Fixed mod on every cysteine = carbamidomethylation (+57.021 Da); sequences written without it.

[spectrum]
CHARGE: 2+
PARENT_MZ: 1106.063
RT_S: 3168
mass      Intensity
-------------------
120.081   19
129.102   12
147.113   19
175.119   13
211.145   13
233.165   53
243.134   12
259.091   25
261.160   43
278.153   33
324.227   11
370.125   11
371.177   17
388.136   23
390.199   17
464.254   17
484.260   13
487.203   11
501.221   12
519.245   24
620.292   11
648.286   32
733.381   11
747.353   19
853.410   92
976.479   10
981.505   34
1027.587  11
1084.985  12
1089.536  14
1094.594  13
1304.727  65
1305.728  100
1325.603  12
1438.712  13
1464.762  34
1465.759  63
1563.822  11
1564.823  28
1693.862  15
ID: FLEEEVCPLLKPYESVMK (confidence 0.99)
Mods: only the fixed ones
Monoisotopic mass: 2210.1003 Da
Bonds covered: 12 of 17
Stretches of unproven order: F1-L2, P8-L9, P12-E14, S15-V16
Ions assigned: 147.113 (y1 +K), 278.153 (y2 +M), 464.254 (y4 +SV), 853.410 (y7 +PYE), 981.505 (y8 +K), 1094.594 (y9 +L), 1304.727 (y11 +PL), 1464.762 (y12 +C), 1563.822 (y13 +V), 261.160 (b2 +FL), 390.199 (b3 +E), 519.245 (b4 +E), 648.286 (b5 +E), 747.353 (b6 +V), 129.102 (y1-H2O), 1438.712 (b12-NH3), 233.165 (a2), 620.292 (a5), 211.145 (int(PL)), 243.134 (int(LE)), 259.091 (int(EE)), 324.227 (int(PLL)), 370.125 (int(EEE-H2O)), 371.177 (int(CPL)), 388.136 (int(EEE)), 484.260 (int(CPLL)), 487.203 (int(EEEV)), 501.221 (int(LEEE)), 120.081 (immonium F), 1305.728 (y11 isotope)

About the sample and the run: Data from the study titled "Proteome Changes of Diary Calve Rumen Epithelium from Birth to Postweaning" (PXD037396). Source organism: Bos taurus. The sample was digested using trypsin. Mass spectrometer Q Exactive HF, fragmentation HCD.